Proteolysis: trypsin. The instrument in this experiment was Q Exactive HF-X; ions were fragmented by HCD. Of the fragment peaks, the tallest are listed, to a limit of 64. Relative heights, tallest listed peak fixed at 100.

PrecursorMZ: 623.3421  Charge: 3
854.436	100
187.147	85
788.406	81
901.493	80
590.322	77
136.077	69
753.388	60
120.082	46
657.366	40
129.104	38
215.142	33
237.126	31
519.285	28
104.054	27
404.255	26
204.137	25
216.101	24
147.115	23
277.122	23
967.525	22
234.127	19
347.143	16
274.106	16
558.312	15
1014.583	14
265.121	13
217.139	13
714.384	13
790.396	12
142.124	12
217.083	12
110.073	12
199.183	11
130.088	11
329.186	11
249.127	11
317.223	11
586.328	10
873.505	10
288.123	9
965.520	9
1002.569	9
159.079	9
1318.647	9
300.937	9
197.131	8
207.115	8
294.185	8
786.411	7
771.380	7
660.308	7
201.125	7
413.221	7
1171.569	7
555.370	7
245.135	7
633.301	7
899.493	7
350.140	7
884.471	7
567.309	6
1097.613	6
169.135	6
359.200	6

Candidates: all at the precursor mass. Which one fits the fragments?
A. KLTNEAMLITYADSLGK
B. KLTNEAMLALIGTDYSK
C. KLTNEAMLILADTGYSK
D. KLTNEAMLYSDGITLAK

A
A count of matched b and y ions gives 16 for A, 7 for B, 9 for C and 7 for D.

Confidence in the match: almost certain, 99%
Assigned peaks:
* 104.054 = imm. M
* 129.104 = y1-H2O
* 130.088 = y1-NH3
* 136.077 = imm. Y
* 147.115 = y1
* 187.147 = internal LT-CO
* 197.131 = internal LT-H2O
* 201.125 = internal SL
* 204.137 = y2
* 215.142 = internal LT
* 216.101 = internal TN
* 217.139 = internal ML-CO
* 237.126 = internal TY-CO
* 245.135 = internal ML
* 265.121 = internal TY
* 274.106 = internal ADS
* 317.223 = y3
* 329.186 = b6++
* 350.140 = internal YAD
* 404.255 = y4
* 519.285 = y5
* 558.312 = b10++
* 586.328 = b5
* 590.322 = y6
* 657.366 = b6
* 753.388 = y7
* 771.380 = b7-NH3
* 788.406 = b7
* 854.436 = y8
* 884.471 = b8-NH3
* 901.493 = b8
* 967.525 = y9
* 1014.583 = b9
* 1097.613 = b10-H2O